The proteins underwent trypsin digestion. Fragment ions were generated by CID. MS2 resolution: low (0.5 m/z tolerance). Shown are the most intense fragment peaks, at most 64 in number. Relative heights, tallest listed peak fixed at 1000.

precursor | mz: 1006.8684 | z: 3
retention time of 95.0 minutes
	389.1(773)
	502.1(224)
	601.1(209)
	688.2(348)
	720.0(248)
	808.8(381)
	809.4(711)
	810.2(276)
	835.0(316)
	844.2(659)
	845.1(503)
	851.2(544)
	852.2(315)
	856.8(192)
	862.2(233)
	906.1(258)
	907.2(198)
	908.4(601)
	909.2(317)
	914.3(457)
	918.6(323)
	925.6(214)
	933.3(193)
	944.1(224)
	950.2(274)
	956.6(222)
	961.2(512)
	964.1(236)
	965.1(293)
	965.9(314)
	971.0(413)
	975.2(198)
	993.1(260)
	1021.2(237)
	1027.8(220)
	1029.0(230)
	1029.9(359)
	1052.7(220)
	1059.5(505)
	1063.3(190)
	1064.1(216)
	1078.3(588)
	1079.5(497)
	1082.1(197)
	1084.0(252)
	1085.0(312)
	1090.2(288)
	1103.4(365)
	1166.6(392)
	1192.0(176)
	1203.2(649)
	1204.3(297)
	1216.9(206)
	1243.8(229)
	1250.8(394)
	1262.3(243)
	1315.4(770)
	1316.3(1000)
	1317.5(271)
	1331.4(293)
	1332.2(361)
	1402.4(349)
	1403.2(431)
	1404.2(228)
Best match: LM(ox)EPVYLVEIQAPEQALGGIYSVLNQK
Assignment confidence: 99%
Modified residues: oxidation on M2 | Molecular formula: C137H220N32O42S | Matched intensity: 50%
Matched peaks:
389.1 y3
502.1 y4
601.1 y5
688.2 y6
809.4 y15++
844.2 y16++
851.2 y7
852.2 y7 13C
862.2 b7
908.4 y17++
914.3 b16++
933.3 a8
961.2 b8
965.1 y18++
971.0 b17++
1021.2 y9
1027.8 b19++
1029.9 y19++
1078.3 y10
1085.0 b20++
1090.2 b9
1203.2 b10
1204.3 b10 13C
1216.9 y22++
1262.3 y12
1315.4 b24++ or y24++
1331.4 b11
1402.4 b12